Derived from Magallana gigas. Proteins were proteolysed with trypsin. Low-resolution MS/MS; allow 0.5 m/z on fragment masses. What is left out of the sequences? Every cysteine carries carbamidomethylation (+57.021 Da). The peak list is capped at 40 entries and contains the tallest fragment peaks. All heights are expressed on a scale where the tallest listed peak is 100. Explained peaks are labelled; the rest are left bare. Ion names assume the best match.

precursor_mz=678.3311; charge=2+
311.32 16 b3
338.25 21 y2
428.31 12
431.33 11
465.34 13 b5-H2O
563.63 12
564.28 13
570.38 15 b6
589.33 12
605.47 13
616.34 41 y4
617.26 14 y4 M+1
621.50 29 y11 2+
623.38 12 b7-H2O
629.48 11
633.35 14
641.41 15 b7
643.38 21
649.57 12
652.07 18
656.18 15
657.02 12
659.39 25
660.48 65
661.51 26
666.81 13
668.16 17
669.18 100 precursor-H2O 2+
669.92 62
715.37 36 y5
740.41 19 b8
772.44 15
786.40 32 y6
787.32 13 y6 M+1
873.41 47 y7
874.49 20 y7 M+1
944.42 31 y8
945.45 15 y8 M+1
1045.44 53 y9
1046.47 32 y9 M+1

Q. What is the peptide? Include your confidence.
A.
  NPVTASAVYDYR	99%

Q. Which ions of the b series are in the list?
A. b3, b6, b7 and b8.

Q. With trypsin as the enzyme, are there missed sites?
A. It has none.